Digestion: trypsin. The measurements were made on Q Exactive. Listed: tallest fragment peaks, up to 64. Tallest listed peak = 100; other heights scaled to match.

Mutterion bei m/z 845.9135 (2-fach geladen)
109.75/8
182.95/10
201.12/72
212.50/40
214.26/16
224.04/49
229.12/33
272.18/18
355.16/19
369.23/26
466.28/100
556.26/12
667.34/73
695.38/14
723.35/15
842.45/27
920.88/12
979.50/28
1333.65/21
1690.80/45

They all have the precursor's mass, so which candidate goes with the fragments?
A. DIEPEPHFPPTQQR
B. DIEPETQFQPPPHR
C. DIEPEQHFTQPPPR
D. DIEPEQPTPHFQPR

DIEPEQHFTQPPPR, listed as C.

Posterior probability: 99%
Peak annotations:
ion	m/z
a2	201.12
b2	229.12
y2	272.18
internal PEQ	355.16
y3	369.23
y4	466.28
y11 2+	667.34
y6	695.38
y12-NH3 2+	723.35
y7	842.45
y8	979.50
y11	1333.65